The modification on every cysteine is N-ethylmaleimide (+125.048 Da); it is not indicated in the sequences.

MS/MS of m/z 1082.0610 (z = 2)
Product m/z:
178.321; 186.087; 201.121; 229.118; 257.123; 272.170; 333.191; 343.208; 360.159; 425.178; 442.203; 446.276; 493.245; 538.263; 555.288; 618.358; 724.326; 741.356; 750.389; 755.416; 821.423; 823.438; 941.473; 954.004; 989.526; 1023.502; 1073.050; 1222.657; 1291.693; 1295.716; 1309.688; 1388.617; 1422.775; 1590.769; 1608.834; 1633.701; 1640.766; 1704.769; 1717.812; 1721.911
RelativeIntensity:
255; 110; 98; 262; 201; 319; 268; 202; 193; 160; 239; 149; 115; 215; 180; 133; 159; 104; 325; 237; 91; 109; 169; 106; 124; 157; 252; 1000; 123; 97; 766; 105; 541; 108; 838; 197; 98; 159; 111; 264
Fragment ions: y2 333.191, y3 446.276, y5 618.358, y6 755.416, y10 1222.657, y11 1309.688, y12 1422.775, y14 1608.834, y15 1721.911, y17++ 954.004, y18++ 989.526, b2 186.087, b3 257.123, b5 442.203, b6 555.288, b8 741.356, b10 941.473, b5-NH3 425.178, b6-NH3 538.263, b8-NH3 724.326, prec-H2O++ 1073.050
Top hit: ANAGQLGELSPQELHATLWK
Match confidence: secure
Precursor error: -2.1 ppm
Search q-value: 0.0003
Precursor neutral mass: 2162.107 Da

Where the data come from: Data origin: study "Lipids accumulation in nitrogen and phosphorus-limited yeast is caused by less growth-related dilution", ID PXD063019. The study's record names Yarrowia lipolytica and Rhodotorula toruloides. The sample: strain: IFO0880; material: cells; method: label-free data-dependent acquisition, Orbitrap Fusion Lumos. Proteins were subjected to digestion with trypsin. These are HCD spectra.